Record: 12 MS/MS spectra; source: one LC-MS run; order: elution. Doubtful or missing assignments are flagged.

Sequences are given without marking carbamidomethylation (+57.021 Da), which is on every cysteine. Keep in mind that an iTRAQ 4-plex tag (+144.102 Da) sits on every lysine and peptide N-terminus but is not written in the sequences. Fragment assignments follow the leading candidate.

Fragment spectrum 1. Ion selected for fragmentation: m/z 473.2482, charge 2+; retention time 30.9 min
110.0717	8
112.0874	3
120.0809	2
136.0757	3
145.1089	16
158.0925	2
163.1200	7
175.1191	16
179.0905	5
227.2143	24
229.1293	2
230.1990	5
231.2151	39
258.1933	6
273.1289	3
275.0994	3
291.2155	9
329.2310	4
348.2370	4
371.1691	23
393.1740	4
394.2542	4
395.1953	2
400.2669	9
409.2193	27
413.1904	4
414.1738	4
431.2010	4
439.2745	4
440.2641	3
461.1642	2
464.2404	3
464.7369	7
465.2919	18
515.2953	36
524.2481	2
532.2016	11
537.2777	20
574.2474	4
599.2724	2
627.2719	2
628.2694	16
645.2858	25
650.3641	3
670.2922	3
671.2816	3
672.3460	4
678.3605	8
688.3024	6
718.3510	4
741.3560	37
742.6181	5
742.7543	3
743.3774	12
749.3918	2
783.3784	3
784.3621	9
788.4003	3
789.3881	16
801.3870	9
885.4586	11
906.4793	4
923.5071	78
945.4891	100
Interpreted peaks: 112.0874 immonium R-NH3, 136.0757 immonium Y, 145.1089 whole tag, 158.0925 y(1)-NH3, 175.1191 y(1), 229.1293 y(2)-NH3, 230.1990 a(1), 258.1933 b(1), 329.2310 b(2), 400.2669 b(3), 409.2193 y(3), 464.2404 precursor-H2O 2+, 464.7369 precursor-NH3 2+, 537.2777 b(4), 670.2922 y(6)-H2O, 671.2816 y(6)-NH3, 688.3024 y(6), 945.4891 precursor
Peptide: IAADYAR + a sodium ion in place of a proton (+21.982 Da) (site open) [very likely]
Measured neutral mass: 944.482 Da

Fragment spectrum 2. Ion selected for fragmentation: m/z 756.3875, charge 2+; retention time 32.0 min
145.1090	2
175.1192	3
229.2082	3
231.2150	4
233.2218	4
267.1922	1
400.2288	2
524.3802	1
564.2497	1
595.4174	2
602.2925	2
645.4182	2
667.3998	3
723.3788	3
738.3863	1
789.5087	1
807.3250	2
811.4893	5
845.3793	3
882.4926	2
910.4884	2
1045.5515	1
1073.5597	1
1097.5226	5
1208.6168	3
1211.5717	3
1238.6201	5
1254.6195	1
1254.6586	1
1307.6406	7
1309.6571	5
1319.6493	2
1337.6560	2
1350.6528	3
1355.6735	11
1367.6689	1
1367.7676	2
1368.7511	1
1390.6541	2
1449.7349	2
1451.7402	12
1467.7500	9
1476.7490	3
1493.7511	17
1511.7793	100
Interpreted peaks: 145.1090 whole tag, 175.1192 y(1), 602.2925 y(4), 667.3998 b(3), 845.3793 y(6), 882.4926 a(5), 910.4884 b(5), 1045.5515 a(6), 1073.5597 b(6), 1309.6571 a(8), 1319.6493 b(8)-H2O, 1337.6560 b(8), 1511.7793 precursor
Peptide: LKDNEYYTR with a sodium ion in place of a proton (+21.982 Da); the site is not settled [toss-up]
Measured neutral mass: 1510.760 Da

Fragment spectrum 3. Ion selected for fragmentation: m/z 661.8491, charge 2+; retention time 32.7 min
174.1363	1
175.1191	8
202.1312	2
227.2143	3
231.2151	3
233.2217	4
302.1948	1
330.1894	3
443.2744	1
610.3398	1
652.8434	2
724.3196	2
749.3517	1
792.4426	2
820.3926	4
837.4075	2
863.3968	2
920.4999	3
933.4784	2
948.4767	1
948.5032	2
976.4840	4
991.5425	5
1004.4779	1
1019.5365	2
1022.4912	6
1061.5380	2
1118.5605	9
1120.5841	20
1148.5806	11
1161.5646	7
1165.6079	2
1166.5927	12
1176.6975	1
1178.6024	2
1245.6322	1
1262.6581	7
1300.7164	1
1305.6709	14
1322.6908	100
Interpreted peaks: none made
Peptide: unassigned
Measured neutral mass: 1321.684 Da

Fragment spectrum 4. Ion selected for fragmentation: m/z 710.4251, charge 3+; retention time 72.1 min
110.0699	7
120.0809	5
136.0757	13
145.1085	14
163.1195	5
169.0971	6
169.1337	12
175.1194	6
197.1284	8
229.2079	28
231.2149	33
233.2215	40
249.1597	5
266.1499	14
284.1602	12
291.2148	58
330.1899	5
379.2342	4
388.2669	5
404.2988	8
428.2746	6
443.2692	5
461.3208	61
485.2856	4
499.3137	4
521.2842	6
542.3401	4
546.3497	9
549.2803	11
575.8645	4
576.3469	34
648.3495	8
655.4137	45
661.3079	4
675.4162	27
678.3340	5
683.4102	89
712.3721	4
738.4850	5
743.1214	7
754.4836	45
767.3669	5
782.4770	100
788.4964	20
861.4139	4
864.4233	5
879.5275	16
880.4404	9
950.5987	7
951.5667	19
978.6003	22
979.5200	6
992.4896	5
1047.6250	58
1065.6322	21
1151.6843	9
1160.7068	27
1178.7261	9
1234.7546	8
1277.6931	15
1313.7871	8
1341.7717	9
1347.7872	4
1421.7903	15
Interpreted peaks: 110.0699 immonium H, 136.0757 immonium Y, 145.1085 whole tag, 169.1337 internal VP-CO, 197.1284 internal VP, 266.1499 internal PVS-H2O, 284.1602 internal PVS, 291.2148 y(1), 404.2988 y(2), 461.3208 y(3), 546.3497 b(2), 576.3469 y(4), 655.4137 a(3), 675.4162 y(5), 683.4102 b(3), 754.4836 a(4), 782.4770 b(4), 788.4964 y(6), 879.5275 b(5), 950.5987 a(6), 951.5667 y(7), 978.6003 b(6), 1047.6250 b(7)-H2O, 1065.6322 b(7), 1151.6843 y(9), 1160.7068 b(8)-H2O, 1178.7261 b(8), 1313.7871 a(9), 1341.7717 b(9), 1347.7872 y(11)
Peptide: KEHVPVSIYLVN[+0.9840]GIK [near certain]
From protein: RNA-binding protein Hfq (hfq, Q5F9R5)
Measured neutral mass: 2128.253 Da

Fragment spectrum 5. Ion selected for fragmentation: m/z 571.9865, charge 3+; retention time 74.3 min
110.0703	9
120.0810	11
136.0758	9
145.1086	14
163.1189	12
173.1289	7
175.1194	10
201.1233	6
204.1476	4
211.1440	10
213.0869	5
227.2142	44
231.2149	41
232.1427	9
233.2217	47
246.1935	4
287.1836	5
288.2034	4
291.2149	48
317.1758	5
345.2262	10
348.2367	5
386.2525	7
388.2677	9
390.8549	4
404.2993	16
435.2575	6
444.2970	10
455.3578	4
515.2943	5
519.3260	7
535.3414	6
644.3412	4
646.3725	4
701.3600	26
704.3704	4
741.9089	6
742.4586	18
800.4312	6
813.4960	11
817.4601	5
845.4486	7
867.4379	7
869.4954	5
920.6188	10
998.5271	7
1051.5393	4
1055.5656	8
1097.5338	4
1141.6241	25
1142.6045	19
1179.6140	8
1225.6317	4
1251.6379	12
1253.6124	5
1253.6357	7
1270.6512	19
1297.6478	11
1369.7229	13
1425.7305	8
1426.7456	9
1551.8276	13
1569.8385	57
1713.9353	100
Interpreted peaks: none made
Peptide: no reliable match
Measured neutral mass: 1712.938 Da

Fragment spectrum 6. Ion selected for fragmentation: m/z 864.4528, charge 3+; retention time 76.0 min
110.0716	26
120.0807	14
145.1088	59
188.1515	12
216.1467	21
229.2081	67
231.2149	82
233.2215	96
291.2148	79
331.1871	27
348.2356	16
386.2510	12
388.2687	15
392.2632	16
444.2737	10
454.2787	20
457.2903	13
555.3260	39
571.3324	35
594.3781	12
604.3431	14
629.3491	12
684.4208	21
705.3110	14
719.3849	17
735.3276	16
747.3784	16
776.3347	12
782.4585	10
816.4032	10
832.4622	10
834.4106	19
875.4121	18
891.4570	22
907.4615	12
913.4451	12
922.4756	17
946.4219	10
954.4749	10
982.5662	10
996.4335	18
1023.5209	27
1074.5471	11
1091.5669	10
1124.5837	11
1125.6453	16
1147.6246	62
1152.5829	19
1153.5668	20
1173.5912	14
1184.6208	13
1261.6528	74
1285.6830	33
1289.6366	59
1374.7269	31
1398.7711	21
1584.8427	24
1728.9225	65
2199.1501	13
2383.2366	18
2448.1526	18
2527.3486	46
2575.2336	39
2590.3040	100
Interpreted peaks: 110.0716 immonium H, 145.1088 whole tag, 188.1515 a(1), 216.1467 b(1), 291.2148 y(1), 348.2356 y(2), 386.2510 b(3), 457.2903 b(4), 571.3324 b(5), 684.4208 b(6), 719.3849 y(5), 832.4622 y(6), 922.4756 y(15)-CH4SO 2+, 954.4749 y(15) 2+, 1124.5837 a(10), 1125.6453 y(9)-CH4SO, 1152.5829 b(10), 1285.6830 y(10)-NH3, 1289.6366 b(11)
Peptide: AIGANLPEYGHLPM[+15.9949]ILNEQGK plus a sodium ion in place of a proton (+21.982 Da), site not determined [very likely]
From protein: Glutamate--tRNA ligase (gltX, Q5F5J8)
Measured neutral mass: 2590.337 Da

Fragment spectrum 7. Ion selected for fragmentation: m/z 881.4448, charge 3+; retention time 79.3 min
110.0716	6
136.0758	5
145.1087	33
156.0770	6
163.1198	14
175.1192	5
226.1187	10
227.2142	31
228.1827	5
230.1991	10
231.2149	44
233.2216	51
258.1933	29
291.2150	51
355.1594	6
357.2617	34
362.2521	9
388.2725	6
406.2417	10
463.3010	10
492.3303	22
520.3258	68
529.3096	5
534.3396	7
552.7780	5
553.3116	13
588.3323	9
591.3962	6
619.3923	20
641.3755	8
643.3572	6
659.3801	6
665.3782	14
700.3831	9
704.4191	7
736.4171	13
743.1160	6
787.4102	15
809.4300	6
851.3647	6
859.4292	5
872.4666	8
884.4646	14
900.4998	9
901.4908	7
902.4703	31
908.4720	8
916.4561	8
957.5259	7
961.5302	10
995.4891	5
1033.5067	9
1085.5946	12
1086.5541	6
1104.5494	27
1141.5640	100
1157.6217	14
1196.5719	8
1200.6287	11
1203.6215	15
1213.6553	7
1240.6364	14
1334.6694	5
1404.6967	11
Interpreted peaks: 145.1087 whole tag, 230.1991 a(1), 258.1933 b(1), 291.2150 y(1), 362.2521 y(2), 463.3010 y(3), 529.3096 b(4), 534.3396 y(4), 643.3572 b(5), 665.3782 y(5), 736.4171 y(6), 884.4646 b(8)-H2O, 902.4703 b(8), 1033.5067 b(9), 1104.5494 b(10), 1203.6215 b(11), 1334.6694 b(12)
Peptide: LN[+0.9840]GVNTTGMAVMLSNSGNAMATAK [very likely]
Measured neutral mass: 2641.313 Da

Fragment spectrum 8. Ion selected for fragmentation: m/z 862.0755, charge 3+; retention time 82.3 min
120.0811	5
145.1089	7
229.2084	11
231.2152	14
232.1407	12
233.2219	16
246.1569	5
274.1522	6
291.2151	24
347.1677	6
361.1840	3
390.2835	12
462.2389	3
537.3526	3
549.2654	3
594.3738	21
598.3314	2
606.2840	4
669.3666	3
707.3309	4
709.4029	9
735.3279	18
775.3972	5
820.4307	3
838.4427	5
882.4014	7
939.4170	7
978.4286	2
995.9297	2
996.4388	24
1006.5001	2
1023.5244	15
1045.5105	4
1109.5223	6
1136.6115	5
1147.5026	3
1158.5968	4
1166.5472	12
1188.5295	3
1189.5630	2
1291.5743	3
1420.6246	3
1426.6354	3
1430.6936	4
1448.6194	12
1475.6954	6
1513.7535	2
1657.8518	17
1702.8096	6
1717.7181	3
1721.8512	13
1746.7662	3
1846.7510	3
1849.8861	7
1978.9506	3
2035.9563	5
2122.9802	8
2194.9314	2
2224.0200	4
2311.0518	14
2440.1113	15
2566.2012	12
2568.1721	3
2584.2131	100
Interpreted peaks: 120.0811 immonium F, 145.1089 whole tag, 246.1569 a(1), 274.1522 b(1), 291.2151 y(1), 361.1840 b(2), 390.2835 y(2), 537.3526 y(3), 549.2654 b(4), 594.3738 y(4), 606.2840 b(5), 707.3309 a(6), 709.4029 y(5), 735.3279 b(6), 820.4307 y(6)-H2O, 838.4427 y(6), 882.4014 b(7), 939.4170 b(8), 978.4286 b(9)-H2O, 996.4388 b(9), 1006.5001 y(8)-NH3, 1023.5244 y(8), 1109.5223 b(10), 1136.6115 y(9), 1166.5472 b(11), 1420.6246 a(13), 1448.6194 b(13), 1475.6954 y(12), 1702.8096 y(15), 1746.7662 b(16), 1849.8861 y(16), 1978.9506 y(17), 2035.9563 y(18), 2122.9802 y(19), 2194.9314 b(20), 2224.0200 y(20), 2311.0518 y(21), 2584.2131 precursor
Peptide: ESTSGEFGGLGMEIGQEDGFVK with a sodium ion in place of a proton (+21.982 Da); the site is not settled [very likely]
Measured neutral mass: 2583.205 Da

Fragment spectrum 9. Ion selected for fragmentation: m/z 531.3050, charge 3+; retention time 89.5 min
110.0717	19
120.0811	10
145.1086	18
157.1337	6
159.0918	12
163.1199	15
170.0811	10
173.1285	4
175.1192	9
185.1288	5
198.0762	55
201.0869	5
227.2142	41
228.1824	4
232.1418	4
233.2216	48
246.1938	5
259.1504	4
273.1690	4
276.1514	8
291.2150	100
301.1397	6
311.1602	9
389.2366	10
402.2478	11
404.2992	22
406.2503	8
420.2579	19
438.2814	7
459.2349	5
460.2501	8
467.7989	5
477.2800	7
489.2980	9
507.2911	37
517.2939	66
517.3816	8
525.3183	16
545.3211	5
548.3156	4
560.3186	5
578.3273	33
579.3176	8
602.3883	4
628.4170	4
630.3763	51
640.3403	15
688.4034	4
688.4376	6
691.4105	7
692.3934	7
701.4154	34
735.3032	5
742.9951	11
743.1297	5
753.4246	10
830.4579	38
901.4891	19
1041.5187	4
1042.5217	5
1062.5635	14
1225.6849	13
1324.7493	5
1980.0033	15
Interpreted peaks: 145.1086 whole tag, 157.1337 internal LA-CO, 185.1288 internal LA, 201.0869 internal AE, 276.1514 b(1), 291.2150 y(1), 389.2366 b(2), 402.2478 y(2)-H2O, 420.2579 y(2), 489.2980 a(3), 507.2911 y(3), 517.2939 b(3), 560.3186 y(4)-H2O, 578.3273 y(4), 630.3763 b(4), 691.4105 y(5), 701.4154 b(5), 830.4579 b(6), 901.4891 b(7)
Peptide: MLQLAEALASEK [near certain]
From protein: Transcription termination/antitermination protein NusA (nusA, A0AB74EQW2)
Measured neutral mass: 1590.893 Da

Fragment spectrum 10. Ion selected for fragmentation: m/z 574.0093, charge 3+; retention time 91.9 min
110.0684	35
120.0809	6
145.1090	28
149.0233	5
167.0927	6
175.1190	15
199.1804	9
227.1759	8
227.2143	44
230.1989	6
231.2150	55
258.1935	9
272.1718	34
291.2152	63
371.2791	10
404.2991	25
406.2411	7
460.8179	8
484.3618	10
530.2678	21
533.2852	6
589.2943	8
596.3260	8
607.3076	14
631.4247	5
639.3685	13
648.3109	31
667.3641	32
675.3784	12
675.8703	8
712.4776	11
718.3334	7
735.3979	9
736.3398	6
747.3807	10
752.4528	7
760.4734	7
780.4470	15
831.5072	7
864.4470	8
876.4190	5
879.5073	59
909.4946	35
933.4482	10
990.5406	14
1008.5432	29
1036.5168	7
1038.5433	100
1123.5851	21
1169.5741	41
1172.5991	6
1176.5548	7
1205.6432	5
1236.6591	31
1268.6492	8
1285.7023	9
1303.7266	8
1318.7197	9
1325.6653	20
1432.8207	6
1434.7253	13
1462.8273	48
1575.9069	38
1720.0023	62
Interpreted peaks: 145.1090 whole tag, 230.1989 a(1), 258.1935 b(1), 291.2152 y(1), 371.2791 b(2), 406.2411 y(2), 484.3618 b(3), 675.3784 y(11) 2+, 712.4776 b(5), 760.4734 y(6), 990.5406 y(8)-H2O, 1008.5432 y(8), 1123.5851 y(9), 1236.6591 y(10), 1462.8273 y(12)
Peptide: ILLLDEPLGALDK with a sodium ion in place of a proton (+21.982 Da) (unlocalised) [very likely]
Measured neutral mass: 1719.006 Da

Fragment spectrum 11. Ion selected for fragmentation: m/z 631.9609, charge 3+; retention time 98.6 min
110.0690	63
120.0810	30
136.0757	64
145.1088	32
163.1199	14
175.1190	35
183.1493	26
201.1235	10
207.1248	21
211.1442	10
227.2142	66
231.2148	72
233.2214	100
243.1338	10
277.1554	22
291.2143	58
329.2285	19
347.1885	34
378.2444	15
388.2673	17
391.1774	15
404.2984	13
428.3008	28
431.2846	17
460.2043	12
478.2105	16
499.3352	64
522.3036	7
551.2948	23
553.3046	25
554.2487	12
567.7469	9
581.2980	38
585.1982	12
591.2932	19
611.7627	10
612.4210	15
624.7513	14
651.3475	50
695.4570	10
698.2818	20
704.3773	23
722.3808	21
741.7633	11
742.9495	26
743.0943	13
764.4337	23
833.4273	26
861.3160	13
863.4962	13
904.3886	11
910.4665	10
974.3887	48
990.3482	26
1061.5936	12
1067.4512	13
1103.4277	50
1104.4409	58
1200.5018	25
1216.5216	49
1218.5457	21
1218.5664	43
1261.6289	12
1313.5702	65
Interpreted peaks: 110.0690 immonium H, 120.0810 immonium F, 136.0757 immonium Y, 145.1088 whole tag, 201.1235 y(2)-H2O, 347.1885 b(2), 553.3046 a(4), 581.2980 b(4), 974.3887 y(7), 1103.4277 y(8), 1104.4409 y(8) isotope, 1216.5216 y(9), 1218.5664 b(9), 1313.5702 y(10)
Peptide: MAPHPLEFEMYYSL + a sodium ion in place of a proton (+21.982 Da) (site open) [toss-up]
Measured neutral mass: 1892.861 Da

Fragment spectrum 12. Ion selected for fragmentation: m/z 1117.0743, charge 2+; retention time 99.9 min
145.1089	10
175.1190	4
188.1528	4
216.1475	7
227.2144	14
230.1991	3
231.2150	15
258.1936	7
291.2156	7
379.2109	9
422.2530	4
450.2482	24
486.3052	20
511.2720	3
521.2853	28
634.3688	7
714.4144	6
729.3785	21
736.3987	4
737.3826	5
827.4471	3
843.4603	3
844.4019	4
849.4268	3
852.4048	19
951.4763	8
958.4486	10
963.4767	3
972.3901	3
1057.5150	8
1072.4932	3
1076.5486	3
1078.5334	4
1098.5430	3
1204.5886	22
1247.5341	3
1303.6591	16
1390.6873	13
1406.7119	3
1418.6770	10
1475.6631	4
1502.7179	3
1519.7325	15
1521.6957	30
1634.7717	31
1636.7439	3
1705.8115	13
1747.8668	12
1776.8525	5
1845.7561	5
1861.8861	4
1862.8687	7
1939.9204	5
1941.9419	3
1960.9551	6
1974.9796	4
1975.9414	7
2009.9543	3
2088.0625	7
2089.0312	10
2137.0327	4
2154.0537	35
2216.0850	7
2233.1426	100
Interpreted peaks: 145.1089 whole tag, 230.1991 a(1), 258.1936 b(1), 291.2156 y(1), 486.3052 b(3), 714.4144 b(5), 843.4603 b(6), 849.4268 y(5), 963.4767 y(6), 1076.5486 y(7), 1390.6873 y(9), 1502.7179 y(10)-NH3, 1519.7325 y(10), 1634.7717 y(11), 1747.8668 y(12), 1862.8687 y(13), 1975.9414 y(14), 2233.1426 precursor
Peptide: LIDIDEWQINPYFEK, carrying a sodium ion in place of a proton (+21.982 Da) at an undetermined site [very likely]
From protein: Glutamate--cysteine ligase (gshA, A0A1D3FNH4)
Measured neutral mass: 2232.134 Da

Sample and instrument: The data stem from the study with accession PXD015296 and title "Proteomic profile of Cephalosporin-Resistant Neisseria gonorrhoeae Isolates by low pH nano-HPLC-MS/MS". The specimen is from Neisseria gonorrhoeae. The study compares the whole-cell proteomes of three extended-spectrum cephalosporin-resistant Neisseria gonorrhoeae clinical isolates with the susceptible reference strain ATCC 49226 to explore resistance mechanisms. All four strains were labelled with iTRAQ 4plex, mixed, and fractionated by high-pH reversed-phase chromatography before low-pH nano-LC-MS/MS. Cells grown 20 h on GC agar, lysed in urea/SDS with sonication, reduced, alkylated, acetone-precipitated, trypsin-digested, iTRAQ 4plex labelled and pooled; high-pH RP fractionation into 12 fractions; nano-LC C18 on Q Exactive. Conditions of this sample: material: cells; medium: GC agar; time: 20 h growth; extract: whole-cell lysate, tryptic peptides; itraq channels: reference strain ATCC 49226 (114) and three cephalosporin-resistant clinical isolates (115, 116, 117). Proteolysis: trypsin. MS used: Q Exactive.